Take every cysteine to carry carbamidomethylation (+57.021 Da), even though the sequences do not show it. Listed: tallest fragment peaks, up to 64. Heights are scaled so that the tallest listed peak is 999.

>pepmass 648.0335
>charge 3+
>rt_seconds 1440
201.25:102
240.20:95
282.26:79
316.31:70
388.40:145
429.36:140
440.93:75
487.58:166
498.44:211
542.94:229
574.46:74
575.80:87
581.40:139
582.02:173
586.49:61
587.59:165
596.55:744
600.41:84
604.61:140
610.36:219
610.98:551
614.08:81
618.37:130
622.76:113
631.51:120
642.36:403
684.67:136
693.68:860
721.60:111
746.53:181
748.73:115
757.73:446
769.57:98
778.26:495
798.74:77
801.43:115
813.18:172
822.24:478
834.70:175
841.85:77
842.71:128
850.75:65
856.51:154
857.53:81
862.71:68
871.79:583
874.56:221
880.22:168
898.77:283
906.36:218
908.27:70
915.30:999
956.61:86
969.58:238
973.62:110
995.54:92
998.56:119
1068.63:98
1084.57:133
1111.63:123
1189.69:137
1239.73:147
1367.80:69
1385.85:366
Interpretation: ISVEKPVSEVQDKDIKK, probability 99%
Chemical formula: C85H148N22O29
Mass error: +0.2 ppm
Bonds covered: 13 of 16
Measured neutral mass: 1941.079 Da
Fragment matches:
b2: 201.25
b3-H2O: 282.26
y5 2+: 316.31
y3: 388.40
b4: 429.36
y8 2+: 487.58
y10-H2O 2+: 586.49
y5: 631.51
prec-H2O 3+: 642.36
y12-H2O 2+: 684.67
y12 2+: 693.68
y6: 746.53
y13-H2O 2+: 748.73
y13 2+: 757.73
b14 2+: 778.26
y14-H2O 2+: 813.18
y14 2+: 822.24
b15 2+: 834.70
y7-H2O: 856.51
y7-H2O iso1: 857.53
y15-H2O 2+: 862.71
y15 2+: 871.79
y7: 874.56
b16 2+: 898.77
y16 2+: 915.30
y8-NH3: 956.61
b9: 969.58
y8: 973.62
b10: 1068.63
y10: 1189.69
y12-H2O: 1367.80
y12: 1385.85

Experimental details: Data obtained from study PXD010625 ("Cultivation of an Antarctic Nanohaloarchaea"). Sample conditions: run type: fraction series; organism: Candidatus Nanohaloarchaeum antarcticus with Halorubrum lacusprofundi (enrichment co-culture); material: cells (whole cell protein extract); extract: SDS-PAGE gel slice, in-gel trypsin digest; fraction: gel slice 52-95 kDa. Proteolysis was carried out with trypsin. Instrument for these spectra: Orbitrap Fusion Lumos. Fragments were measured at unit resolution, so match them within 0.5 m/z.